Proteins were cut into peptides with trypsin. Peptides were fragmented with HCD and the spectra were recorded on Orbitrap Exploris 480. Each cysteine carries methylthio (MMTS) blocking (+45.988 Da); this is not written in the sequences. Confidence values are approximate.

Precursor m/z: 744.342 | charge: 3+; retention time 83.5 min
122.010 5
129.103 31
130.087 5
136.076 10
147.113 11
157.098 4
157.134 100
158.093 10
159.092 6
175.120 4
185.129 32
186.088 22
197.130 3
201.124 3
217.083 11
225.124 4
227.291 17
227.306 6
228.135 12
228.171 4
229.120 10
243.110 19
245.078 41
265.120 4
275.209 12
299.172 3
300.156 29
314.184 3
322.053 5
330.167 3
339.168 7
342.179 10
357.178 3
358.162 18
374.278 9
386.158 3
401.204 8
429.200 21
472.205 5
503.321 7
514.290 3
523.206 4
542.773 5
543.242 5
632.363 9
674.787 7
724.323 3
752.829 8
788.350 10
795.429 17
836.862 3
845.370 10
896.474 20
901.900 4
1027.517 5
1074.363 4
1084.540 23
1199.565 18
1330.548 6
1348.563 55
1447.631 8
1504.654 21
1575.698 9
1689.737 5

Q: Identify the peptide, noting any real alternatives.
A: ALDEINAGVCDGMTYEEVKK
ID confidence: very high, 99%

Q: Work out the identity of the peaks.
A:
157.134 → a2
1348.563 → y11
245.078 → internal DE
185.129 → b2
129.103 → y1-H2O
300.156 → b3
1084.540 → y9
186.088 → internal NA
429.200 → b4
1504.654 → y13
896.474 → y7
243.110 → internal NAG
358.162 → internal LDE
1199.565 → y10
795.429 → y6
228.135 → internal IN
275.209 → y2
217.083 → internal DE-CO
147.113 → y1
158.093 → internal NA-CO
342.179 → internal NAGV
229.120 → internal LD
845.370 → y15++
136.076 → imm(Y)
788.350 → y14++
632.363 → y5
1575.698 → y14
374.278 → y3
752.829 → y13++
401.204 → a4
1447.631 → y12
339.168 → internal EIN-H2O
503.321 → y4
674.787 → y11++
1330.548 → y11-H2O
322.053 → internal CDG
1689.737 → y15
1027.517 → y8
472.205 → internal DEIN
130.087 → y1-NH3
542.773 → y9++
228.171 → internal VK
265.120 → internal TY
157.098 → internal GV
523.206 → internal TYEE
836.862 → y15-NH3++
299.172 → internal INA
357.178 → internal EIN
724.323 → y12++
201.124 → internal LD-CO

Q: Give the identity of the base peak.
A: Assignment for m/z 157.134: a2, i.e. the first 2 residues (AL), charge 1+, minus CO.

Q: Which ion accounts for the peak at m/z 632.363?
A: The ion y5 accounts for m/z 632.363: the last 5 residues (EEVKK), charge 1+.

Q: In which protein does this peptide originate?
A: 6-phosphofructo-2-kinase/fructose-2,6-bisphosphatase (FKFBP, Q9MB58), residues 627 to 646; the same sequence is also encoded elsewhere (other genes: 2).

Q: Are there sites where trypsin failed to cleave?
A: Missed after K19; count 1.